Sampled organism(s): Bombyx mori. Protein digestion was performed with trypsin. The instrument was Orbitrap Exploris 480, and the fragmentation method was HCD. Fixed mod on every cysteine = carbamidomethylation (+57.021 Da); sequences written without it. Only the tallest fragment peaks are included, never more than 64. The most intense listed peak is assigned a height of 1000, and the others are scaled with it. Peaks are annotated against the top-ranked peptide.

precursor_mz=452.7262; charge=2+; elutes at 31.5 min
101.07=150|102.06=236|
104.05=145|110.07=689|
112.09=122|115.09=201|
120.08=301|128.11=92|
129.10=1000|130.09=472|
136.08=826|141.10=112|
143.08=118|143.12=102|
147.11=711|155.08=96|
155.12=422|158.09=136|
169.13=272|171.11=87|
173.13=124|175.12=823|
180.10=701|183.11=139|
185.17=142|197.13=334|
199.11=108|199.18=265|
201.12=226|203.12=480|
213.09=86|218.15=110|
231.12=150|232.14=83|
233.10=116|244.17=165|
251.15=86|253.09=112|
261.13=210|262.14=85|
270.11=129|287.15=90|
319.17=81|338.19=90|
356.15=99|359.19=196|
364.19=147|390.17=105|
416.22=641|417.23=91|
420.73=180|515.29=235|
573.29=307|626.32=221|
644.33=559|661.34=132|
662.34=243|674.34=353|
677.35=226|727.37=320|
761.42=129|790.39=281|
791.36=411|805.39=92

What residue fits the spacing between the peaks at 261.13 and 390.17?
The gap is 129.04, which matches glutamate (E), residue mass 129.04.

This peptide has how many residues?
Its length is 8 residues.

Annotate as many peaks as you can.
ion	m/z
y1 +K	147.11
y2 +D	262.14
y3 +P	359.19
y4 +G	416.22
y5 +V	515.29
y6 +E	644.33
y7 +M[+15.9949]	791.36
b2 +LM[+15.9949]	261.13
b3 +E	390.17
y1-H2O	129.10
y1-NH3	130.09
y6-H2O	626.32
y7-CH4SO	727.37
b2-CH4SO	197.13
p-CH4SO++	420.73
internal GPD	270.11
imm E	102.06
imm M	104.05

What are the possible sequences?
LM[+15.9949]EVGPDK
Estimated probability: 99%

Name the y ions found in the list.
y1, y2, y3, y4, y5, y6 and y7.

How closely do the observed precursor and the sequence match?
The m/z calculates to 452.7259, so the error is +0.7 ppm.

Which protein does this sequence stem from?
Phosphatidic acid phosphatase type 2/haloperoxidase domain-containing protein (A0A8R2M9F3), residues 112 to 119; the same sequence is also encoded elsewhere (other genes: 1).

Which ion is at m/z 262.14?
The ion at m/z 262.14 is y2, corresponding to the last 2 residues (DK), charge 1+.